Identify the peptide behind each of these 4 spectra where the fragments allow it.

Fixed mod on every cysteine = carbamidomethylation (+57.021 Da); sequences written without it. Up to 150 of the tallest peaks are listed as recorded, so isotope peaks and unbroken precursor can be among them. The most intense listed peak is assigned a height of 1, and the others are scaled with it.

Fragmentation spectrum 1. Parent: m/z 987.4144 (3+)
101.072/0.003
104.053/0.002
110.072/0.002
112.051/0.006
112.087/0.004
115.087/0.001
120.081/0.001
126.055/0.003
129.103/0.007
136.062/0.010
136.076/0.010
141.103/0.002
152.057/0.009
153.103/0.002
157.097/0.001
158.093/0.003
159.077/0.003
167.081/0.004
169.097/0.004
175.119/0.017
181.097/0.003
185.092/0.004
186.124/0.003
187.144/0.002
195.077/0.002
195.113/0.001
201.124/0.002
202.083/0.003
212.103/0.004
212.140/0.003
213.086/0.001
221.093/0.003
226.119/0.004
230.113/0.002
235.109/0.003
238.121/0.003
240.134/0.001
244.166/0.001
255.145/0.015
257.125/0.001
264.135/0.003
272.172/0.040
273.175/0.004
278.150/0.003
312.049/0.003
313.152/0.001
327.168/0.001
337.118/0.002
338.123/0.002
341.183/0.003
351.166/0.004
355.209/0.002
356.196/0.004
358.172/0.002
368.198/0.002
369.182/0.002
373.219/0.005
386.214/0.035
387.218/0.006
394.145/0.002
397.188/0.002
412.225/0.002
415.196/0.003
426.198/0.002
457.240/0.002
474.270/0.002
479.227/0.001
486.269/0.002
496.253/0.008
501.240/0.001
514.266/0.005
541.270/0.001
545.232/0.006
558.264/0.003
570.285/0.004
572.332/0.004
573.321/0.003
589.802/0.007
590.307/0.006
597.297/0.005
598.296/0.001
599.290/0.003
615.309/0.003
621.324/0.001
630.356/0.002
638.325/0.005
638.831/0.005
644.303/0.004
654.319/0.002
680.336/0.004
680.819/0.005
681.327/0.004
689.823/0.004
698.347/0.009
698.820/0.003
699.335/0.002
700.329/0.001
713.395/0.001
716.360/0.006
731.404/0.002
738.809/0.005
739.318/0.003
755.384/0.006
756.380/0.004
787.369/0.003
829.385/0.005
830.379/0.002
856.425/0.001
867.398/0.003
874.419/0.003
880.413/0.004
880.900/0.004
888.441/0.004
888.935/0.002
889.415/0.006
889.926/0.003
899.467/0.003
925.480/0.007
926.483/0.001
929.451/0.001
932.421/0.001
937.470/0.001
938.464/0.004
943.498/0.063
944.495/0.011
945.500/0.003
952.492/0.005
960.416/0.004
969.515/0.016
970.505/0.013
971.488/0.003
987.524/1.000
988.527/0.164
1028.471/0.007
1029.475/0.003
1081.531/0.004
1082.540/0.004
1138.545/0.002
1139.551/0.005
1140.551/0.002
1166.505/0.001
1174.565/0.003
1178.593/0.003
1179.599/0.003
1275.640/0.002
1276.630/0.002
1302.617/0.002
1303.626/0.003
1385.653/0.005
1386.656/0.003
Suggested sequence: RADSDVGQMTLQT(+79.97)PPSS(+79.97)PGSSAAGDPNR at M+1
Confidence: 70%
Close rivals: RADSDVGQMTLQT(+79.97)PPS(+79.97)SPGSSAAGDPNR at M+1 [20%]
Localization is not certain.
Protein match: Nuclear elongation and deformation protein 1 (NCU03137, Q7SDV3)
Neutral mass: 2959.221 Da (M+1 peak)
Peaks accounted for (best match): 101.072 (immonium Q); 104.053 (immonium M); 112.087 (immonium R-17); 158.093 (y1-17); 175.119 (y1); 212.103 (int(SAA-18)); 230.113 (int(SAA)); 351.166 (b7^2); 369.182 (y3-17); 386.214 (y3); 387.218 (y3 M+1); 415.196 (b8^2); 501.240 (y4); 545.232 (b5); 558.264 (y5); 644.303 (b6); 689.823 (y15-98^2); 700.329 (y7); 738.809 (y15^2); 787.369 (y8); 829.385 (b8); 874.419 (y9); 932.421 (a9); 960.416 (b9); 1028.471 (y11); 1029.475 (y11 M+1); 1174.565 (b11); 1302.617 (b12); 1303.626 (b12 M+1); 1385.653 (b13-98); 1386.656 (b13-98 M+1)

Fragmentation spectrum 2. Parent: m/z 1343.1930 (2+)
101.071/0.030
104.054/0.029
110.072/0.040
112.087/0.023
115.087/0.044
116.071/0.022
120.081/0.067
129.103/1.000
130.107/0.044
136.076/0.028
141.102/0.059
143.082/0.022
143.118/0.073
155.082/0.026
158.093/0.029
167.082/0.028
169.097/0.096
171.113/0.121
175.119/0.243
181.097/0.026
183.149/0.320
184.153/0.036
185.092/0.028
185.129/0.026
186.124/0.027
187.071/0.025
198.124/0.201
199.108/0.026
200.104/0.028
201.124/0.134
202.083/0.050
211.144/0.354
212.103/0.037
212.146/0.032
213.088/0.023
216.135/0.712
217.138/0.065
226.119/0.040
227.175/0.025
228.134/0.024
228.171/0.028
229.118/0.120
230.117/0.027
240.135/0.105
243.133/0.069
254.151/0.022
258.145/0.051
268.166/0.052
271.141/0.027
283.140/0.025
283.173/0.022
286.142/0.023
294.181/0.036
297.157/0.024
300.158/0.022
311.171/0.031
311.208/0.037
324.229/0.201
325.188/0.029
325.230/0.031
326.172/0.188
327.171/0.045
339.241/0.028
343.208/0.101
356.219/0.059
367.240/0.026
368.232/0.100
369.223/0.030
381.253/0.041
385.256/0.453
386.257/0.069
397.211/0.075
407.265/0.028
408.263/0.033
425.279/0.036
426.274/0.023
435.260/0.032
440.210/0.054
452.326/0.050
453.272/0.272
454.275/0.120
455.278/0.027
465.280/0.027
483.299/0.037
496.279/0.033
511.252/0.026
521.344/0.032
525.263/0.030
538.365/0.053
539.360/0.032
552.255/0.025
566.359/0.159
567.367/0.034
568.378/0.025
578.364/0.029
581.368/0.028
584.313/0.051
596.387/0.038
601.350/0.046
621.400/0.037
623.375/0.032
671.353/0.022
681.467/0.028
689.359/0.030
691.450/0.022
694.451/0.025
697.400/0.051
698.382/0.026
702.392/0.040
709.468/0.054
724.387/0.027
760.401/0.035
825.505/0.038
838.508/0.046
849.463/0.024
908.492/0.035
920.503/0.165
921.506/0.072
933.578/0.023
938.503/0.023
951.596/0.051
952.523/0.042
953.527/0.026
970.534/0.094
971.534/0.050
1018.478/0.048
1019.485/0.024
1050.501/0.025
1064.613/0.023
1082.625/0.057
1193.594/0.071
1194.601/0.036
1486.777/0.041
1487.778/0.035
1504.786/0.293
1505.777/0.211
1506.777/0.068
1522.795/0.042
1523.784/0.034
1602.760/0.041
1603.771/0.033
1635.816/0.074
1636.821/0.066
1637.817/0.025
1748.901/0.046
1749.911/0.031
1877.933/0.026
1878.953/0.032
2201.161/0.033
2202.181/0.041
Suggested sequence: GLSKPLLELMPTLGTDAFTFS(+79.97)PIR at M+1
Confidence: 98%
PTMs: phosphorylation on S21
Protein match: Thiamine thiazole synthase (NCU06110, Q1K6I4)
Neutral mass: 2684.371 Da (M+1 peak)
Order not fixed by the main ion series: G1-L2, K4-P5, P11-L13, G14-D16, A17-F20, P22-I23
Peaks accounted for: 104.054 (immonium M); 112.087 (immonium R-17); 120.081 (immonium F); 143.118 (a2); 158.093 (y1-17); 171.113 (b2); 175.119 (y1); 240.135 (b3-18); 258.145 (b3); 324.229 (int(PLL)); 325.230 (int(PLL) M+1); 339.241 (int(KPL)); 356.219 (int(LLE)); 368.232 (b4-18); 385.256 (y3); 386.257 (y3 M+1); 426.274 (int(LSKP)); 452.326 (int(KPLL)); 453.272 (int(PLLE)); 454.275 (int(PLLE) M+1); 455.278 (int(PLLE) M+2); 465.280 (b5-18); 483.299 (b5); 552.255 (y4); 566.359 (int(PLLEL)); 567.367 (int(PLLEL) M+1); 578.364 (b6-18); 596.387 (b6); 601.350 (y5-98); 681.467 (a7); 691.450 (b7-18); 697.400 (b13^2); 702.392 (y6-98); 709.468 (b7); 838.508 (b8); 849.463 (y7-98); 920.503 (y8-98); 921.506 (y8-98 M+1); 933.578 (b9-18); 951.596 (b9); 1018.478 (y8); 1019.485 (y8 M+1); 1064.613 (b10-18); 1082.625 (b10); 1193.594 (y11-98); 1194.601 (y11-98 M+1); 1504.786 (y14-98); 1505.777 (y14-98 M+1); 1506.777 (y14-98 M+2); 1602.760 (y14); 1603.771 (y14 M+1); 1635.816 (y15-98); 1636.821 (y15-98 M+1); 1637.817 (y15-98 M+2); 1748.901 (y16-98); 1749.911 (y16-98 M+1); 1877.933 (y17-98); 2201.161 (y20-98); 2202.181 (y20-98 M+1)

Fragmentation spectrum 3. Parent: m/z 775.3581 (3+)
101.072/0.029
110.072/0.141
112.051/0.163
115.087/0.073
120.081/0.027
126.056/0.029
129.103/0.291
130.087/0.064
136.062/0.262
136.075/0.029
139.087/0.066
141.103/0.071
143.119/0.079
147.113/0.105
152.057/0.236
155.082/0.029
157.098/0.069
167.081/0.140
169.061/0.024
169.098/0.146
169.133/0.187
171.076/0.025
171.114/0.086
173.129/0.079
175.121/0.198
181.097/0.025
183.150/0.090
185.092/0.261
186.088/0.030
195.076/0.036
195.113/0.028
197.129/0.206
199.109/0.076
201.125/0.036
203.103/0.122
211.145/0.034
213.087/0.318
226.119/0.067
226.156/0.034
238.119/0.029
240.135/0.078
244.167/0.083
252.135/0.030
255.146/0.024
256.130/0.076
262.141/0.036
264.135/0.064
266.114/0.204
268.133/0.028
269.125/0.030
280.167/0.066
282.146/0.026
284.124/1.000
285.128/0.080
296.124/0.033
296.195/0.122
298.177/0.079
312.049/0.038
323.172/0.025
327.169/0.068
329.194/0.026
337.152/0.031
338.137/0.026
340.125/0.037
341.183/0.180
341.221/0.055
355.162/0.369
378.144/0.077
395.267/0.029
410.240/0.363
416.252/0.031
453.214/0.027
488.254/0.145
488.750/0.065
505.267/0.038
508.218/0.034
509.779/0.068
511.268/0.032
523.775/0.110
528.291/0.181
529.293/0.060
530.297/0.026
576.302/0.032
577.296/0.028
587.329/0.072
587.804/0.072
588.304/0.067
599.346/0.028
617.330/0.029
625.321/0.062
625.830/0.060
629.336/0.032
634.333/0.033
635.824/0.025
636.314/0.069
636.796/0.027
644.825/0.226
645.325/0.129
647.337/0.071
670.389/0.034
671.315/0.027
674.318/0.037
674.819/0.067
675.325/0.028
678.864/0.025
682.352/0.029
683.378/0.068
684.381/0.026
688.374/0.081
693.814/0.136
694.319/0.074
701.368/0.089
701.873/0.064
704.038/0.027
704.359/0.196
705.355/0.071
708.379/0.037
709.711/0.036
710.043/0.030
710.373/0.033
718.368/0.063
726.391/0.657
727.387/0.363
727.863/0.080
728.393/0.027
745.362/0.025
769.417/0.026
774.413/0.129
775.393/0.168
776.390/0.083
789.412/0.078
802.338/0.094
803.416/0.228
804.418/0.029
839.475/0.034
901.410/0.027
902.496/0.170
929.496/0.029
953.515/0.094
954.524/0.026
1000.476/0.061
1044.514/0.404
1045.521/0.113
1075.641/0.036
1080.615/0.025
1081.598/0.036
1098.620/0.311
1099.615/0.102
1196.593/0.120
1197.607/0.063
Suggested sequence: LSRIEST(+79.97)HS(+79.97)AQNLPTPGAQR at M+1
Confidence: 35%
Close rivals: LSRIES(+79.97)THS(+79.97)AQNLPTPGAQR at M+1 [30%]; LSRIES(+79.97)T(+79.97)HSAQNLPTPGAQR at M+1 [10%]; LS(+79.97)RIESTHS(+79.97)AQNLPTPGAQR at M+1 [5%]
Localization is not certain.
Protein match: Phospholipid-transporting ATPase (NCU07443, Q7SF11)
Neutral mass: 2323.052 Da (M+1 peak)
Peaks accounted for (best match): 101.072 (immonium Q); 110.072 (immonium H); 173.129 (a2); 175.121 (y1); 201.125 (b2); 256.130 (y5-17^2); 511.268 (y5-17); 528.291 (y5); 529.293 (y5 M+1); 530.297 (y5 M+2); 599.346 (b5); 629.336 (y6); 636.796 (b11-98^2); 693.814 (b12-98^2); 694.319 (b12-98^2 M+1); 708.379 (y7-18); 726.391 (y7); 769.417 (b7-98); 839.475 (y8); 953.515 (y9); 954.524 (y9 M+1); 1081.598 (y10)

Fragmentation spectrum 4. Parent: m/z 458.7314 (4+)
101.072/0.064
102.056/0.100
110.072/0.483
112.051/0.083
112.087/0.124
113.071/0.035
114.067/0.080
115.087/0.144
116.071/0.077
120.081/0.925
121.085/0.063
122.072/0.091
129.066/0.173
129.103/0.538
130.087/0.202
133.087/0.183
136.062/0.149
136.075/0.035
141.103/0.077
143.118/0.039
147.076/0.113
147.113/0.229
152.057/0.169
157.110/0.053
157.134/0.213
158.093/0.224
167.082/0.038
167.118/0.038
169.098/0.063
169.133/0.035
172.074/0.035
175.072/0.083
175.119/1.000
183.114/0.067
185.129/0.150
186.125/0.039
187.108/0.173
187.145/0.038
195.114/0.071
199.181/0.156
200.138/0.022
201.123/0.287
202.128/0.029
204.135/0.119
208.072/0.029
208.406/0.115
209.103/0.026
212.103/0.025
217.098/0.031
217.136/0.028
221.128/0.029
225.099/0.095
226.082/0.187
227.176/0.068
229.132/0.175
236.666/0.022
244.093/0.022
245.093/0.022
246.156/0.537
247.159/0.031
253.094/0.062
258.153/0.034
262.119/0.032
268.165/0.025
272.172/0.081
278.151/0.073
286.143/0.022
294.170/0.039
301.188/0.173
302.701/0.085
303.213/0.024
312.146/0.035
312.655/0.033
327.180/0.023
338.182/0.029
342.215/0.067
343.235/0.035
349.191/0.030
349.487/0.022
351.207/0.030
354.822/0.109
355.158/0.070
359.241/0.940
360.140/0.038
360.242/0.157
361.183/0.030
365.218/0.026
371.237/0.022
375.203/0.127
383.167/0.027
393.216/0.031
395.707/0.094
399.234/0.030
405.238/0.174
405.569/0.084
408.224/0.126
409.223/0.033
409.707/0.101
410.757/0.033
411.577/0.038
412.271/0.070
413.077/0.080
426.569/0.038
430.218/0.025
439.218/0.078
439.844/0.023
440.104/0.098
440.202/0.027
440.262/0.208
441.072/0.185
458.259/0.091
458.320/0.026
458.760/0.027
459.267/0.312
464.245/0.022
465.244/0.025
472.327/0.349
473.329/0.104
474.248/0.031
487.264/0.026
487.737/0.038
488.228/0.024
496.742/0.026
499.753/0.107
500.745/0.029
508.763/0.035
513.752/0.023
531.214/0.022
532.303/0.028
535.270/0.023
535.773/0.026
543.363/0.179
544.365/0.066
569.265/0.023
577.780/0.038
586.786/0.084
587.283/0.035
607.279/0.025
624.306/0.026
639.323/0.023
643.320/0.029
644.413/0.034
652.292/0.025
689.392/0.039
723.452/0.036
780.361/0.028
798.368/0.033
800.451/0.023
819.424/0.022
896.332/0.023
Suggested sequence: SSS(+79.97)FNHRPPPTALLAR at M+1
Confidence: 75%
Close rivals: SS(+79.97)SFNHRPPPTALLAR at M+1 [10%]; S(+79.97)SSFNHRPPPTALLAR at M+1 [5%]; SSSFNHRPPPT(+79.97)ALLAR at M+1 [5%]
Localization is not certain.
Protein match: Nuclear elongation and deformation protein 1 (NCU03137, Q7SDV3)
Neutral mass: 1830.896 Da (M+1 peak)
Peaks accounted for (best match): 110.072 (immonium H); 112.087 (immonium R-17); 120.081 (immonium F); 121.085 (immonium F M+1); 147.076 (a2); 157.110 (y1-18); 157.134 (int(AL-28)); 158.093 (y1-17); 167.118 (int(PP-28)); 175.072 (b2); 175.119 (y1); 185.129 (int(AL)); 195.114 (int(PP)); 199.181 (int(LL-28)); 227.176 (int(LL)); 229.132 (y2-17); 236.666 (y4^2); 244.093 (b3-98); 246.156 (y2); 247.159 (y2 M+1); 262.119 (int(FN)); 294.170 (int(HR)); 342.215 (y3-17); 359.241 (y3); 360.242 (y3 M+1); 371.237 (y7^2); 393.216 (int(PPPT)); 410.757 (y8-18^2); 472.327 (y4); 473.329 (y4 M+1); 496.742 (b9-98^2); 543.363 (y5); 544.365 (y5 M+1); 644.413 (y6); 723.452 (y7-18); 798.368 (b7-98); 896.332 (b7)

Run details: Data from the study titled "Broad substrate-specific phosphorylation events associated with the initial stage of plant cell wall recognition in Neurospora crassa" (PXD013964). The sample analysed here came from Neurospora crassa. Protease used: trypsin. Source instrument: Q Exactive.